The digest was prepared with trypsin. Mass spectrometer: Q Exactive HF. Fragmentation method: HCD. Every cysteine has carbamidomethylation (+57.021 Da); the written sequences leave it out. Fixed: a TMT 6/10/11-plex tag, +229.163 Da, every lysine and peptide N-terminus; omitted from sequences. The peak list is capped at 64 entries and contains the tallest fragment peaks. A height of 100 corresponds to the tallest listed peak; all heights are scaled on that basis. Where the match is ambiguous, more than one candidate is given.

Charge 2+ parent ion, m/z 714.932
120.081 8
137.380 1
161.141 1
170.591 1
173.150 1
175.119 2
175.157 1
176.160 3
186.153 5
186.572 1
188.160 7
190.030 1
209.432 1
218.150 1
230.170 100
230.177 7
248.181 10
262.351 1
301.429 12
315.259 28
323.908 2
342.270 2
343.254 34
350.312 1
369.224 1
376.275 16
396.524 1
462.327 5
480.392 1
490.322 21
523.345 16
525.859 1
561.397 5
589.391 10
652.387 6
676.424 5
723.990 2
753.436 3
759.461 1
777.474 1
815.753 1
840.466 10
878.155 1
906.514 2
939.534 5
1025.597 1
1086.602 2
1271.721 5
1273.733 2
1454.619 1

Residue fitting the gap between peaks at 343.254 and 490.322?
Taking the difference yields 147.068, in agreement with phenylalanine (F), residue mass 147.068.

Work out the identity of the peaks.
m/z 120.081: immonium F
m/z 230.170: cleaved tag
m/z 315.259: a(1)
m/z 343.254: b(1)
m/z 376.275: y(1)
m/z 462.327: a(2)
m/z 490.322: b(2)
m/z 523.345: y(2)
m/z 561.397: a(3)
m/z 589.391: b(3)
m/z 652.387: y(3)
m/z 676.424: b(4)
m/z 753.436: y(4)
m/z 759.461: b(5)-H2O
m/z 777.474: b(5)
m/z 840.466: y(5)
m/z 906.514: b(6)
m/z 939.534: y(6)
m/z 1086.602: y(7)

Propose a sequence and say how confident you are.
IFVSTEFK
Confidence: 99%
Other contenders: none close

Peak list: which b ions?
b1, b2, b3, b4, b5 and b6.

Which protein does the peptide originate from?
Plexin-A2 (Plxna2, P70207), residues 645 to 652.

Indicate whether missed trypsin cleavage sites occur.
Count: 0.

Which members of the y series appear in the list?
y1, y2, y3, y4, y5, y6 and y7.